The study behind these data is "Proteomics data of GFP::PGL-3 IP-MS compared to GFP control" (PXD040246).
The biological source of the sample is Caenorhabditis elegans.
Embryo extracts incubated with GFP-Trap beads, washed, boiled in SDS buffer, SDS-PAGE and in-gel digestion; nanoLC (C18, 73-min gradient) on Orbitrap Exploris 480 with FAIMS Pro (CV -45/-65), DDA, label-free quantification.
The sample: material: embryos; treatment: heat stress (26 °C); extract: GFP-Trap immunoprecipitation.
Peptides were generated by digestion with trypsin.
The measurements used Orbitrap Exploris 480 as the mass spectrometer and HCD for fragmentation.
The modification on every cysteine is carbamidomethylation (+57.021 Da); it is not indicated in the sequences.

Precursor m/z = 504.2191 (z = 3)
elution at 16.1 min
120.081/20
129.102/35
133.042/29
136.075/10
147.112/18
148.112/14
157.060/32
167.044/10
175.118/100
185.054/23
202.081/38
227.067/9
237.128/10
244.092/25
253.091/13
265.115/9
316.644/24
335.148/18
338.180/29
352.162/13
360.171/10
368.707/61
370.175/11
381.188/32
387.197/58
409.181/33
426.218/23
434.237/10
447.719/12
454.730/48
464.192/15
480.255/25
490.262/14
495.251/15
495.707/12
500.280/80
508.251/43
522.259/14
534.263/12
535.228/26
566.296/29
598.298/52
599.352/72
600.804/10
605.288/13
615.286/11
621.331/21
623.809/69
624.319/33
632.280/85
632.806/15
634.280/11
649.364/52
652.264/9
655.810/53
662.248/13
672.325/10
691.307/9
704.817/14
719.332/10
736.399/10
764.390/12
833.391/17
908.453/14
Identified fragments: 175.118: y1, 335.148: y2, 464.192: y3, 535.228: y4, 632.280: y5, 316.644: y5^2, 490.262: b4, 605.288: b5, 719.332: b6, 360.171: b6^2, 237.128: b4-NH3^2, 120.081: imm(F), 133.042: imm(C(cam))
Assignment: DKFVDNCPAECR (0.99)
Modified residues: only the fixed ones
Molecular formula: C61H95N19O22S2
Calculated monoisotopic mass: 1509.6340 Da
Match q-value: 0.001
Protein: Nidogen (nid-1, Q93791)
Residues: 263-274
Measured neutral mass: 1509.635 Da